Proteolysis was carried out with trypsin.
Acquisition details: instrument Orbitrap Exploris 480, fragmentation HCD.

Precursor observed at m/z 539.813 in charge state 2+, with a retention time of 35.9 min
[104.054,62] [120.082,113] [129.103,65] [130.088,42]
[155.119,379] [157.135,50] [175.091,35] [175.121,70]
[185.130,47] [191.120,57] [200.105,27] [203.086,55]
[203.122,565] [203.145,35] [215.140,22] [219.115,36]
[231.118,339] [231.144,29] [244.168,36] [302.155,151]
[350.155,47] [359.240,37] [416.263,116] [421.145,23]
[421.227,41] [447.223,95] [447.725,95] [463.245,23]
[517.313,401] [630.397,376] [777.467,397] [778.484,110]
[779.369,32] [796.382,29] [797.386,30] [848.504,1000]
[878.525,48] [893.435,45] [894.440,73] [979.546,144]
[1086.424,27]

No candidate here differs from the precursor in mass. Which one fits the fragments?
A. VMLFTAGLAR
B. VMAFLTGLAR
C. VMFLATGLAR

Best fit: B
The counts of b and y ions that match are 6 for A, 10 for B and 7 for C.

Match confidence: firm
Labelled peaks:
104.05,imm(M)
120.08,imm(F)
157.14,int LA-CO
175.09,int MA-CO
175.12,y1
185.13,int LA
191.12,int AF-CO
203.09,int MA
203.12,a2
215.14,int LT
219.12,int AF
231.12,b2
302.16,b3
350.16,int MAF
359.24,y3
416.26,y4
517.31,y5
630.40,y6
777.47,y7
848.50,y8
979.55,y9